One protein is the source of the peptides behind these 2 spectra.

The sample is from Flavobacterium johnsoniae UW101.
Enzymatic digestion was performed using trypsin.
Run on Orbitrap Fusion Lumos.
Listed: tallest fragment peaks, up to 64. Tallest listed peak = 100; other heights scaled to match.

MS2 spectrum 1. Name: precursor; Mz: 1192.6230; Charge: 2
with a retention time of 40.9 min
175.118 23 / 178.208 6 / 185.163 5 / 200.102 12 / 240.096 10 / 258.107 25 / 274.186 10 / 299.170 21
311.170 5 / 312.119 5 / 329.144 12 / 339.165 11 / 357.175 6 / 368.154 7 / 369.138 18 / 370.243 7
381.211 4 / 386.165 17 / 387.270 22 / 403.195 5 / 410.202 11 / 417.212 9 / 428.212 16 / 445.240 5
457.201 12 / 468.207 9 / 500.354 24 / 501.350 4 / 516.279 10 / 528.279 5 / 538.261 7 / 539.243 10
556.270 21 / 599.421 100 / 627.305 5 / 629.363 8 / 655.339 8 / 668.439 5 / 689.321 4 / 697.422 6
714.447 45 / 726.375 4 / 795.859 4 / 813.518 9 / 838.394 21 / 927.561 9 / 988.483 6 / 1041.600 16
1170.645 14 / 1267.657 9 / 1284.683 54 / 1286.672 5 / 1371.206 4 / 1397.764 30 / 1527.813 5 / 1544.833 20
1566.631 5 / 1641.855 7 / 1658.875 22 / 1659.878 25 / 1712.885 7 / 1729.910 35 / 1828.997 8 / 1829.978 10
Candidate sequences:
* VAQEQVANFINENNVDVILVR, very strong
Matched peaks: y5 599.421, y11 1284.683, y6 714.447, y15 1729.910, y12 1397.764, y14 isotope 1659.878, int(QE) 258.107, y4 500.354, y1 175.118, y3 387.270, y14 1658.875, b5 556.270, b3 299.170, y13 1544.833, int(QEQ) 386.165, b4 428.212, y9 1041.600, y10 1170.645, int(AQ) 200.102, int(AQE) 329.144, int(AQEQ) 457.201, b4-H2O 410.202, int(EQV-H2O) 339.165, int(QE-H2O) 240.096, y2 274.186, b5-NH3 539.243, y7 813.518, y11-NH3 1267.657, y8 927.561, y16 1828.997, b6 655.339, int(QEQ-H2O) 368.154, y3-NH3 370.243, y15-NH3 1712.885, y14-NH3 1641.855, b5-H2O 538.261, y6-NH3 697.422, int(EQV) 357.175, a5 528.279, y13-NH3 1527.813, b7 726.375

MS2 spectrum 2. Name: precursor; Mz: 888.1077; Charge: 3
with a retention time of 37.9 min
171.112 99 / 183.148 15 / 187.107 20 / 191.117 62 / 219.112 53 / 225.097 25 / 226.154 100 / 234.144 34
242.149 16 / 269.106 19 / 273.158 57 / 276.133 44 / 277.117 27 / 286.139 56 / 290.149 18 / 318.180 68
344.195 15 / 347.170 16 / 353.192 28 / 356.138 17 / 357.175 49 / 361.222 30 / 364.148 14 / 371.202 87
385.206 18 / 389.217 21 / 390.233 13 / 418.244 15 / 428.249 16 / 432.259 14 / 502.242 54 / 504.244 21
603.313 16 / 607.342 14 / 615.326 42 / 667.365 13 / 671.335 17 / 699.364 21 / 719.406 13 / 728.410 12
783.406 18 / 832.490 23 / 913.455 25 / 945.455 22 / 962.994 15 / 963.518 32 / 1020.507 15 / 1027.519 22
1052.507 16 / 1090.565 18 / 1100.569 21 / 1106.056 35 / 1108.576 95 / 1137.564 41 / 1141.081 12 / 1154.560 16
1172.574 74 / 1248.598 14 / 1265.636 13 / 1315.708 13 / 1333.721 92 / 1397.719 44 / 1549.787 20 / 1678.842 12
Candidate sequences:
* VAFAGLDVFESEPKPEM[Oxidation]AILMHSK, very strong
Matched peaks: b2 171.112, y10-CH4SO 1108.576, y12-CH4SO 1333.721, y3 371.202, y10 1172.574, b3 318.180, int(GLD) 286.139, y4 502.242, int(AGLD) 357.175, int(FAG) 276.133, y12 1397.719, y5 615.326, y20 2+ 1137.564, y2 234.144, a4 361.222, y3-H2O 353.192, y16-CH4SO 2+ 913.455, y16 2+ 945.455, b4 389.217, y12 2+ 699.364, int(GLDV) 385.206, int(AFA) 290.149, int(MHS) 356.138, y10-H2O 1154.560, int(AFAG) 347.170, y18 2+ 1052.507, int(AGL) 242.149, y18-CH4SO 2+ 1020.507, int(FES) 364.148, y12-CH4SO 2+ 667.365, y6 728.410, y15-CH4SO 1678.842

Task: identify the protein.
D-isomer specific 2-hydroxyacid dehydrogenase, NAD-binding (Fjoh_2461, A5FH27).

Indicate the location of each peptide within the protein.
VAQEQVANFINENNVDVILVR (29-49), VAFAGLDVFESEPKPEMAILMHSK (262-285).

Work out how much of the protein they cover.
45 of its 316 residues (14%).